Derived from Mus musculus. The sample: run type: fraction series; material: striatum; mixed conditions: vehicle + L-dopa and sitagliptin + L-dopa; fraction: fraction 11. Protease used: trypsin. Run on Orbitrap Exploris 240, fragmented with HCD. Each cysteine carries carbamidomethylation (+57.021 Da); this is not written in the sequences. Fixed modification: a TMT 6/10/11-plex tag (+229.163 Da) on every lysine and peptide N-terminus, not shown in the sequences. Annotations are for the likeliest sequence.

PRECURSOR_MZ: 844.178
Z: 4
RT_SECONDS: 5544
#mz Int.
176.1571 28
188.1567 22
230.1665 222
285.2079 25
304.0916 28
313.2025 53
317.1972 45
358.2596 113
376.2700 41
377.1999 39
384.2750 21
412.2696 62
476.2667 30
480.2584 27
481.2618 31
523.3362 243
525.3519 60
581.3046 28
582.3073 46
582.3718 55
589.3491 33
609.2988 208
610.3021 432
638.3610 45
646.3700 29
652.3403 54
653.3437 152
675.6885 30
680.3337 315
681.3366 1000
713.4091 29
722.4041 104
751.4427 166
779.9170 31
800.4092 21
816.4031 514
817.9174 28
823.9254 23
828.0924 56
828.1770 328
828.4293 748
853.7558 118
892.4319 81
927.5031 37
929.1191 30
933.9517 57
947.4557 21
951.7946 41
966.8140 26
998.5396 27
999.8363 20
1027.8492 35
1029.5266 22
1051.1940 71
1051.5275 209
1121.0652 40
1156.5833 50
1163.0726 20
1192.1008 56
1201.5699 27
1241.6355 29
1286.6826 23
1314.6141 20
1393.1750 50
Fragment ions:
- y1 +K, 376.2700
- y2 +F, 523.3362
- y3 +D, 638.3610
- y4 +L, 751.4427
- y6 +YD, 1029.5266
- y8++ +GK, 722.4041
- y9++ +D, 779.9170
- y12+++ +FYR, 675.6885
- y14++ +SE, 1121.0652
- y15++ +A, 1156.5833
- y16++ +A, 1192.1008
- y17++ +V, 1241.6355
- y17+++, 828.0924
- y20++ +GMD, 1393.1750
- y20+++, 929.1191
- y21+++ +I, 966.8140
- y22+++ +V, 999.8363
- b1 +M[Oxidation], 377.1999
- b2 +V, 476.2667
- b3 +I, 589.3491
- b4 +G, 646.3700
- b6 +MD, 892.4319
- y1-H2O, 358.2596
- b2-CH4SO, 412.2696
- b3-CH4SO, 525.3519
- b4-CH4SO, 582.3718
- b5-CH4SO, 713.4091
- b7-CH4SO, 927.5031
- b8-CH4SO, 998.5396
- parent-CH4SO++++, 828.1770
- tag ion, 230.1665
- parent-CH4SO++++ iso1, 828.4293
Candidates, best first:
1) M[Oxidation]VIGMDVAASEFYRDGKYDLDFK, 0.99
Molecular formula: C144[13C]12H240N31[15N]3O44S2; Monoisotopic mass: 3372.7343 Da; Share of listed intensity explained: 44%; Bonds covered: 16 of 22; Species: Mus musculus